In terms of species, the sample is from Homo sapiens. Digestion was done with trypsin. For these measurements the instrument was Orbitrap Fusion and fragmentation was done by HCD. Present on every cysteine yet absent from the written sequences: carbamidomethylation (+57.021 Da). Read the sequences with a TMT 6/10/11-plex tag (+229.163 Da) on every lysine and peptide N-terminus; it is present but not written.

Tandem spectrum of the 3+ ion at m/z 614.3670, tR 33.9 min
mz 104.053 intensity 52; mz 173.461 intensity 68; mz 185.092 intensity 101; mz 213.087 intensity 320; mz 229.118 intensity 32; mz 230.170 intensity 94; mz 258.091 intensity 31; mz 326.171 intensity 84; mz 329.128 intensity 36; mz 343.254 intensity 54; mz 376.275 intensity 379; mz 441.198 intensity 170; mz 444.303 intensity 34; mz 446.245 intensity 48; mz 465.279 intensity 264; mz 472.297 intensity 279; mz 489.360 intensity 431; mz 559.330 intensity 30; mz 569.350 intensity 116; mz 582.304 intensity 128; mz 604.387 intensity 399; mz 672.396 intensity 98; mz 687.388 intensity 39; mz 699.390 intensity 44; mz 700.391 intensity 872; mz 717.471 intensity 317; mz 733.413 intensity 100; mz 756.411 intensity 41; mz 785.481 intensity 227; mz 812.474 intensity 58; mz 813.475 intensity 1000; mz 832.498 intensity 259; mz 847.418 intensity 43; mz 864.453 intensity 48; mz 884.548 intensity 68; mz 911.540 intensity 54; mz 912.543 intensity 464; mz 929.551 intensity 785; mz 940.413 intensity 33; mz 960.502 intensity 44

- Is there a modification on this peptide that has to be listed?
  No modifications to list.

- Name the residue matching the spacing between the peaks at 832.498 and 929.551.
  It works out to 97.053, which fits proline (P) (residue mass 97.053).

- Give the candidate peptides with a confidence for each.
  LEPMIVPDLDLK - confident, 99%

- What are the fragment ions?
  imm(M)	104.053
int(PD-CO)	185.092
int(PD)	213.087
int(DL)	229.118
cleaved tag	230.170
int(PDL)	326.171
b1	343.254
y1	376.275
int(PDLD)	441.198
a2	444.303
y6 2+	465.279
b2	472.297
y2	489.360
b3	569.350
y3	604.387
a4	672.396
b4	700.391
y4	717.471
a5	785.481
b5	813.475
y5	832.498
a6	884.548
y6-H2O	911.540
b6	912.543
y6	929.551

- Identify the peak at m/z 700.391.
  m/z 700.391 is labelled b4, which refers to the first 4 residues (LEPM), charge 1+.